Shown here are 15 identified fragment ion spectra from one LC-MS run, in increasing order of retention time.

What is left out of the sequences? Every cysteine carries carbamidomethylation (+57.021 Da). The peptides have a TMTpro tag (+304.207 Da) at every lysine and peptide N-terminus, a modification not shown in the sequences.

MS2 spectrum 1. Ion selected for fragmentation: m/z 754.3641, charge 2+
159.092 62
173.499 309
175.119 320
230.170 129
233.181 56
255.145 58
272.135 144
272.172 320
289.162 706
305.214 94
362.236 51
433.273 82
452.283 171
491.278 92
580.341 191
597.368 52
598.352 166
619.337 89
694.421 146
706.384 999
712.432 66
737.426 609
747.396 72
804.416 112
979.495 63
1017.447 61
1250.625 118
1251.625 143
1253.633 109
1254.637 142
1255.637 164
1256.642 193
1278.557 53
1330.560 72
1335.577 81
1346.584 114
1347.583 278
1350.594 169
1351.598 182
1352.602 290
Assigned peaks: Imm-W = 159.092 | y1 = 175.119 | y2-NH3 = 272.135 | y2 = 289.162 | tag ion = 305.214 | b1 = 362.236 | b2 = 491.278 | b3 = 619.337 | b4 = 747.396 | b5 = 804.416 | y8 = 1017.447
Peptide candidates: {"GEQQGWNDNR": "99%"}
Order not fixed by the main ion series: W6-D8

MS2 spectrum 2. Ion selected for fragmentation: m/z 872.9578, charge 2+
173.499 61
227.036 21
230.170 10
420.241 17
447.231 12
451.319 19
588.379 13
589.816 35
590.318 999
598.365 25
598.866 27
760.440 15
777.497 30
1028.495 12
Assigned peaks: b1 = 420.241 | y1 = 451.319 | y2 = 588.379 | b7 = 1028.495
Peptide candidates: {"DGEHGLDEHK": "90%"}
Order not fixed by the main ion series: G2-D7

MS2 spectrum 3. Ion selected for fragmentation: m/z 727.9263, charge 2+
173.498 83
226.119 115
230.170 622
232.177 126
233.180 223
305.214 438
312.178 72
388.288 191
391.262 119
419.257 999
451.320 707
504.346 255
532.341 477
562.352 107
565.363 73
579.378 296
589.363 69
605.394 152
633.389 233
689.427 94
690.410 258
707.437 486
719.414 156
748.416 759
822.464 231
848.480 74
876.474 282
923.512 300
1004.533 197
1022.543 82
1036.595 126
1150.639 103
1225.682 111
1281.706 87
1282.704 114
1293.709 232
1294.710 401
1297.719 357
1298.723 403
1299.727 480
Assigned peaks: tag ion = 305.214 | a1 = 391.262 | b1 = 419.257 | y1 = 451.320 | a2 = 504.346 | b2 = 532.341 | y2-NH3 = 562.352 | y2 = 579.378 | a3 = 605.394 | b3 = 633.389 | y3-H2O = 689.427 | y3-NH3 = 690.410 | y3 = 707.437 | parent-NH3^2 = 719.414 | b4 = 748.416 | y4 = 822.464 | a5 = 848.480 | b5 = 876.474 | y5 = 923.512 | b6 = 1004.533 | y6 = 1036.595
Peptide candidates: {"NITDQQK": "98%"}
Order not fixed by the main ion series: none

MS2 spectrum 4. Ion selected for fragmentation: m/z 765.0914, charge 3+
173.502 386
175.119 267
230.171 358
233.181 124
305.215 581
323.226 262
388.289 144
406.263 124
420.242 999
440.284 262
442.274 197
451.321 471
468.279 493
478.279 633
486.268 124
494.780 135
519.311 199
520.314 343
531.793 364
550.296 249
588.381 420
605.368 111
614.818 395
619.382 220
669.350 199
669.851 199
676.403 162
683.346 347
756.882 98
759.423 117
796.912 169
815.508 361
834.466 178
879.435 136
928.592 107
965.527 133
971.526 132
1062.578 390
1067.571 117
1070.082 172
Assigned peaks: tag ion = 305.215 | b1 = 406.263 | y1 = 451.321 | internal HINI = 478.279 | b7^2 = 486.268 | b8^2 = 550.296 | y2 = 588.381 | b9^2 = 614.818 | b10^2 = 683.346 | parent-NH3^3 = 759.423 | b12^2 = 796.912 | y4 = 815.508 | b6 = 834.466 | y5 = 928.592 | b7 = 971.526
Peptide candidates: {"TVQGSGHQEHINIHK": "99%"}
Order not fixed by the main ion series: V2-G6

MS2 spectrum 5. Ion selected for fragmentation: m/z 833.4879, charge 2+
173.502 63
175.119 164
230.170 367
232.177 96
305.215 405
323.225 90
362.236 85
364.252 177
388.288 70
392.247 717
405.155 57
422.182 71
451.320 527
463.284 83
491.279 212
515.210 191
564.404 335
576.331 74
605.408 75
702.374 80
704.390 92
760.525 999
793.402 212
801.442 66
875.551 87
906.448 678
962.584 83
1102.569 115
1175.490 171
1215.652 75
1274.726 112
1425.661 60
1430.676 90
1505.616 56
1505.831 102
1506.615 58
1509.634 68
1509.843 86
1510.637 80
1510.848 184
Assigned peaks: tag ion = 305.215 | a1 = 364.252 | b1 = 392.247 | y1 = 451.320 | internal PSQSD = 515.210 | y2 = 564.404 | b3 = 576.331 | b4 = 704.390 | y4 = 760.525 | y5 = 875.551 | b6 = 906.448 | y6 = 962.584 | b8 = 1102.569 | b9 = 1215.652 | y9 = 1274.726
Peptide candidates: {"SPSQSDPVLK": "99%"}
Order not fixed by the main ion series: P2-S3, P7-V8

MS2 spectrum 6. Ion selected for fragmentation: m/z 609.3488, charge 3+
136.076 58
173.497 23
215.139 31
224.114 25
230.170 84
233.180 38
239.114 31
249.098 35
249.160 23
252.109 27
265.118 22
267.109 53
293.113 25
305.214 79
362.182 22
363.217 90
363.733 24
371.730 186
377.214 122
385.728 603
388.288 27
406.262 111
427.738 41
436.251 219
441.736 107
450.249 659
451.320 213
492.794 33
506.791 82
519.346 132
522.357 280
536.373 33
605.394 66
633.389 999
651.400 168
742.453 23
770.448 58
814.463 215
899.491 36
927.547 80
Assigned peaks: Imm-Y = 136.076 | internal NH-CO = 224.114 | internal HE-CO = 239.114 | internal HE-H2O = 249.098 | internal NH = 252.109 | internal YE-CO = 265.118 | internal HE = 267.109 | internal YE = 293.113 | tag ion = 305.214 | b4-NH3^2 = 377.214 | b4^2 = 385.728 | b1 = 406.262 | b5-NH3^2 = 441.736 | b5^2 = 450.249 | y1 = 451.320 | b6^2 = 506.791 | b2 = 519.346 | y2 = 522.357 | a3 = 605.394 | b3 = 633.389 | y3 = 651.400 | a4 = 742.453 | b4 = 770.448 | y4 = 814.463 | b5 = 899.491 | y5 = 927.547
Peptide candidates: {"TLNHEIYEAK": "99%"}
Order not fixed by the main ion series: none

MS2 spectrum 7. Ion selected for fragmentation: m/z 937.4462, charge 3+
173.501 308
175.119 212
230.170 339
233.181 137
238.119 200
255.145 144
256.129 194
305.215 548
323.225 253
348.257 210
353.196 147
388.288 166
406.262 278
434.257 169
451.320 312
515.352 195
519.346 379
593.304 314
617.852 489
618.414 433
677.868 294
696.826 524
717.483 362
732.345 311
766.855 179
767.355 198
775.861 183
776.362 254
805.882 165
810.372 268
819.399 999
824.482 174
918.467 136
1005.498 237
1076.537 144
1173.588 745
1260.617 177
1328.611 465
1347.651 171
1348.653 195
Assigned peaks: y1 = 175.119 | internal SPA-H2O = 238.119 | y2-NH3 = 255.145 | internal SPA = 256.129 | tag ion = 305.215 | b3^2 = 353.196 | a1 = 406.262 | b1 = 434.257 | y5 = 593.304 | b9^2 = 696.826 | b10^2 = 732.345 | b11-NH3^2 = 767.355 | b11^2 = 775.861 | b11^2 13C = 776.362 | y7 = 819.399 | y8 = 918.467 | y9 = 1005.498 | y10 = 1076.537 | y11 = 1173.588 | y12 = 1260.617 | y13 = 1347.651 | y13 13C = 1348.653
Peptide candidates: {"ERDWENGSNASSPASVPEYTGPR": "99%"}
Order not fixed by the main ion series: R2-D3, W4-N9, P17-E18, Y19-P22

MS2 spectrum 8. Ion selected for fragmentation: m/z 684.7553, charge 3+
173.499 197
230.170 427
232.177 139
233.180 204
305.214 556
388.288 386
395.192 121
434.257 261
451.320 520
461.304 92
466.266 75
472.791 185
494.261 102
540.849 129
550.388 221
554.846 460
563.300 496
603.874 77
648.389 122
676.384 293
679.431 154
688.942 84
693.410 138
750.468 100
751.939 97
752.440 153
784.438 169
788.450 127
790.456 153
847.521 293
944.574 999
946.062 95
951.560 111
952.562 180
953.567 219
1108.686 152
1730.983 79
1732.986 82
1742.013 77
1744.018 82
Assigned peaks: tag ion = 305.214 | internal PPAE = 395.192 | b1 = 434.257 | y1 = 451.320 | y6^2 = 472.791 | internal PPAEV = 494.261 | y2 = 550.388 | b4^2 = 554.846 | b2 = 563.300 | a3 = 648.389 | b3 = 676.384 | y3 = 679.431 | y7^2 = 688.942 | y4 = 750.468 | b8^2 = 751.939 | b8^2 13C = 752.440 | y5 = 847.521 | y6 = 944.574 | b4 = 1108.686
Peptide candidates: {"EEIKPPAEVK": "99%"}
Order not fixed by the main ion series: none

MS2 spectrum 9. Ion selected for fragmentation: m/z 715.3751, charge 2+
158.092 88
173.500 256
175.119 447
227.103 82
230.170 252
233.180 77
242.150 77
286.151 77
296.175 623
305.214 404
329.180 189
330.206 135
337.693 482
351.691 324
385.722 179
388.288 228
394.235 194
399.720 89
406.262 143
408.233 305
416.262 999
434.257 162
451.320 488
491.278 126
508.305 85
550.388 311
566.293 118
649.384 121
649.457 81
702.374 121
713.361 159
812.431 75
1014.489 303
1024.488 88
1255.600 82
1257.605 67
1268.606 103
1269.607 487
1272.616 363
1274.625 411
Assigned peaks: y1-NH3 = 158.092 | y1 = 175.119 | y2-NH3 = 286.151 | tag ion = 305.214 | b1 = 406.262 | y3 = 416.262 | b2 = 566.293 | b3 = 713.361 | b4 = 812.431 | b6 = 1014.489 | y8 = 1024.488
Peptide candidates: {"TCFVSDLQR": "99%"}
Order not fixed by the main ion series: S5-D6, L7-Q8

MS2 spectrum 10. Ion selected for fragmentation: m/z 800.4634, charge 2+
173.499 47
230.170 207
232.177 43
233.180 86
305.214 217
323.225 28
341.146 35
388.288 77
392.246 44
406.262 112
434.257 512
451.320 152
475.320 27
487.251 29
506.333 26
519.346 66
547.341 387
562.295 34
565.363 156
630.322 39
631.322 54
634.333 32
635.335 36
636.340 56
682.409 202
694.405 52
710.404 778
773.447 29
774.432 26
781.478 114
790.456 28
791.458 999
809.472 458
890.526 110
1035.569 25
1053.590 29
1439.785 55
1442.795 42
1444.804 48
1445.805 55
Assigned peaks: tag ion = 305.214 | internal PEN = 341.146 | a1 = 406.262 | b1 = 434.257 | y1 = 451.320 | a2 = 519.346 | b2 = 547.341 | y2 = 565.363 | a3 = 682.409 | y3 = 694.405 | b3 = 710.404 | y4-H2O = 773.447 | y4-NH3 = 774.432 | a4 = 781.478 | y4 = 791.458 | b4 = 809.472 | y5 = 890.526 | b6 = 1035.569 | y6 = 1053.590
Peptide candidates: {"ELYVPENK": "99%"}
Order not fixed by the main ion series: none

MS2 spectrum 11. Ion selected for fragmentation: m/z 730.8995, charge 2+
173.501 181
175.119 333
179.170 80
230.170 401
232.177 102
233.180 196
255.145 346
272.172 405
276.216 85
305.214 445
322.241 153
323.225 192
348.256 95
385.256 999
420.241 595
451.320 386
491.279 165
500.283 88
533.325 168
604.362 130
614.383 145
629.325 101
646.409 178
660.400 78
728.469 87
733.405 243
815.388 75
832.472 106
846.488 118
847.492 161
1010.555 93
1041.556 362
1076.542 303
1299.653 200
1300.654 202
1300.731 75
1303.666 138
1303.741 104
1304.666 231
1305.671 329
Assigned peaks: y1 = 175.119 | y2-NH3 = 255.145 | y2 = 272.172 | tag ion = 305.214 | y3 = 385.256 | b1 = 420.241 | y4 = 500.283 | b2 = 533.325 | y5 = 629.325 | b3 = 646.409 | y7 = 815.388 | b5 = 832.472 | y9 = 1041.556 | b7 = 1076.542
Peptide candidates: {"DLLGEEDIPR": "99%"}
Order not fixed by the main ion series: G4-E5

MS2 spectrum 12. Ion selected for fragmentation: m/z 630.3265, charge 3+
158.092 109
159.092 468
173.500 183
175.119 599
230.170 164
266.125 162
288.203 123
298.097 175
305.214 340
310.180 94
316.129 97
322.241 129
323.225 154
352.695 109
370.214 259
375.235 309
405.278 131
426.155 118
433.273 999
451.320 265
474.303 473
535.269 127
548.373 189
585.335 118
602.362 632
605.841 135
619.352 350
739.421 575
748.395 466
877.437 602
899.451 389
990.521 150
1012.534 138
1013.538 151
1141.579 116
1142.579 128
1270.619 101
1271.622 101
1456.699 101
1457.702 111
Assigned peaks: y1-NH3 = 158.092 | Imm-W = 159.092 | y1 = 175.119 | internal HQ = 266.125 | y2 = 288.203 | internal CH = 298.097 | tag ion = 305.214 | internal WE = 316.129 | y6^2 = 370.214 | y3 = 375.235 | a1 = 405.278 | internal CHQ = 426.155 | b1 = 433.273 | y4 = 474.303 | y5-NH3 = 585.335 | y5 = 602.362 | b2 = 619.352 | y6 = 739.421 | b3 = 748.395 | b4 = 877.437 | y7 = 899.451 | b5 = 990.521 | y8 = 1012.534 | y8 13C = 1013.538 | y9 = 1141.579 | y9 13C = 1142.579 | y10 = 1270.619 | y10 13C = 1271.622 | y11 = 1456.699 | y11 13C = 1457.702
Peptide candidates: {"QWEELCHQVSLR": "99%"}
Order not fixed by the main ion series: none

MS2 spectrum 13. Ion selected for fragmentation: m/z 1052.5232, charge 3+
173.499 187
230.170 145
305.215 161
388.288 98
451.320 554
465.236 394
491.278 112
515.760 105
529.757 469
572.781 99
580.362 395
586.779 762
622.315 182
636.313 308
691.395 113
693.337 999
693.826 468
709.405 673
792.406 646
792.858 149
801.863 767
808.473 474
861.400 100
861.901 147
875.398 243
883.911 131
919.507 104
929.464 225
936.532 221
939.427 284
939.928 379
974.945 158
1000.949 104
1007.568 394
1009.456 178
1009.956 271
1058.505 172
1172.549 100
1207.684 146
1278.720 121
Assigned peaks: tag ion = 305.215 | y1 = 451.320 | b6^2 = 465.236 | b2 = 491.278 | b7^2 = 529.757 | y2 = 580.362 | b8^2 = 586.779 | b9^2 = 636.313 | y3-H2O = 691.395 | b4 = 693.337 | b10^2 = 693.826 | y3 = 709.405 | b5 = 792.406 | b12-H2O^2 = 792.858 | b12^2 = 801.863 | y4 = 808.473 | b13^2 = 875.398 | y5-NH3 = 919.507 | b6 = 929.464 | y5 = 936.532 | b14^2 = 939.427 | b14^2 13C = 939.928 | b15^2 = 974.945 | y6 = 1007.568 | b16-H2O^2 = 1009.456 | b16-NH3^2 = 1009.956 | b7 = 1058.505 | b8 = 1172.549 | y8 = 1207.684 | y9 = 1278.720
Peptide candidates: {"GESDVHENVDTDFQASLAQVEEK": "90%"}
Order not fixed by the main ion series: G1-E2, S3-D4, T11-D12, S16-L17

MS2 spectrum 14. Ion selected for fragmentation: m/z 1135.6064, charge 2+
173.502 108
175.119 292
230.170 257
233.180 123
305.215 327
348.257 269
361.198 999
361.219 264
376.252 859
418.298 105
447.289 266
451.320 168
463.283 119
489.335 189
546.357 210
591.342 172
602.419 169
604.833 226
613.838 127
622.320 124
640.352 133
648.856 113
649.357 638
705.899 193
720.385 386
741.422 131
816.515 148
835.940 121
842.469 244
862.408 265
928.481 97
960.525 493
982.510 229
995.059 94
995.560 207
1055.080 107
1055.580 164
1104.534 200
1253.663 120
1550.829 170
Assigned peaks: y1 = 175.119 | tag ion = 305.215 | a1 = 348.257 | y2 = 361.198 | b1 = 376.252 | b2 = 463.283 | b3 = 591.342 | b4 = 720.385 | y9 = 982.510 | y12 = 1253.663 | y15 = 1550.829
Peptide candidates: {"ASQEPSIALSPPAGLADWR": "90%"}
Order not fixed by the main ion series: P5-I7, A8-S10, P11-D17

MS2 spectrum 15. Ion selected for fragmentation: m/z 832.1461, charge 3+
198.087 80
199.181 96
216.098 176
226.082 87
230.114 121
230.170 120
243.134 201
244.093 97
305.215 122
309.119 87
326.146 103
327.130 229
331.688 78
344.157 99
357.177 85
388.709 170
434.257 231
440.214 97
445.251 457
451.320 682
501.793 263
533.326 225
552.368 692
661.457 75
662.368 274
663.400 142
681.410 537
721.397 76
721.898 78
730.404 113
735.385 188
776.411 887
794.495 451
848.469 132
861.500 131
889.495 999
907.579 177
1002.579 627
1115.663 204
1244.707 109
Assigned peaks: internal NT-H2O = 198.087 | internal NT = 216.098 | internal EN-H2O = 226.082 | internal TQ = 230.114 | internal LE = 243.134 | internal EN = 244.093 | tag ion = 305.215 | internal NTQ-H2O = 326.146 | internal NTQ = 344.157 | internal ENL = 357.177 | b1 = 434.257 | y1 = 451.320 | b2 = 533.326 | y2 = 552.368 | b3 = 662.368 | y3-H2O = 663.400 | y3 = 681.410 | b4 = 776.411 | y4 = 794.495 | a5 = 861.500 | b5 = 889.495 | y5 = 907.579 | b6 = 1002.579 | b7 = 1115.663 | b8 = 1244.707
Peptide candidates: {"EVENLILENTQLLETK": "99%"}
Order not fixed by the main ion series: N9-Q11

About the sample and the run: This sample is of Rattus norvegicus origin. Brain proteomes of two parental rat strains and 29 HXB/BXH recombinant inbred strains were profiled by TMT-based proteomics to map genetic regulation of protein expression. Runs are fractions of pooled TMT-labelled samples, so individual strains are mixed within each run. Sample details: material: whole brain. Proteins were cut into peptides with trypsin. Setup: Orbitrap Fusion, HCD.